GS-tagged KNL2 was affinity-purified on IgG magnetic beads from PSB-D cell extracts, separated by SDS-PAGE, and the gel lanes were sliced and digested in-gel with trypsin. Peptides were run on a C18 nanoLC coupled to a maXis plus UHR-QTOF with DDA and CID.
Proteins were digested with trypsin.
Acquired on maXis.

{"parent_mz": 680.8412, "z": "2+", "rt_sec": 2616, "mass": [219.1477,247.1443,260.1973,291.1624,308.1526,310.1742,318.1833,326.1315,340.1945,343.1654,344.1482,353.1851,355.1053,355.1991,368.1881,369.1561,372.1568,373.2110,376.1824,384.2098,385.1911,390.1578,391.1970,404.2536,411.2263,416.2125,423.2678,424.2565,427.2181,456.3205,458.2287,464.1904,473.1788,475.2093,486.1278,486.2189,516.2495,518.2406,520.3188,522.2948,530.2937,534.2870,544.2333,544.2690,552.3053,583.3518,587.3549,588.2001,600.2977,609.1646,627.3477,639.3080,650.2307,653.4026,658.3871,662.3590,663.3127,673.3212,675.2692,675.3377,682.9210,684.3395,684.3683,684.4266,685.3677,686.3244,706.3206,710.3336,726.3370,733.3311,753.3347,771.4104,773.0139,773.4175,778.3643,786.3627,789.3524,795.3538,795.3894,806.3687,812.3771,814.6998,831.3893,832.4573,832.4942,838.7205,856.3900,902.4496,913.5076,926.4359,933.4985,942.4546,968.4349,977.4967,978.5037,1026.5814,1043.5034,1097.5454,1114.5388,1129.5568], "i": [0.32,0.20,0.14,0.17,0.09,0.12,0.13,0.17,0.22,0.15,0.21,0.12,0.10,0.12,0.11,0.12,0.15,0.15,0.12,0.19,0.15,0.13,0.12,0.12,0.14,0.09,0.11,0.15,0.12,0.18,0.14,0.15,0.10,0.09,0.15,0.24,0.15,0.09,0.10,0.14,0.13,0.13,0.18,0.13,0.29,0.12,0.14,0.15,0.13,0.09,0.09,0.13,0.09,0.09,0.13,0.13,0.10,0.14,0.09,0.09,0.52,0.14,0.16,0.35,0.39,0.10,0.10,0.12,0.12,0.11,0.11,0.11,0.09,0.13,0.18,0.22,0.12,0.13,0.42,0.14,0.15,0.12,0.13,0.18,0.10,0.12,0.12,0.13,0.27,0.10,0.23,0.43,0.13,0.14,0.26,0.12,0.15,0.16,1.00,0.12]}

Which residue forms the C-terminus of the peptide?
K, that is, lysine.

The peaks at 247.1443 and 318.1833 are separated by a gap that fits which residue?
The peaks are 71.0390 apart, matching alanine (A) with residue mass 71.0371.

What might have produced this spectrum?
- VFATFNEELYK: 0.99

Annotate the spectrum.
219.1477 is a2; 247.1443 is b2; 310.1742 is y2; 318.1833 is b3; 423.2678 is y3; 486.2189 is internal NEEL; 534.2870 is y4-H2O; 552.3053 is y4; 663.3127 is b6-NH3; 778.3643 is y6-NH3; 795.3894 is y6; 942.4546 is y7; 1043.5034 is y8; 1114.5388 is y9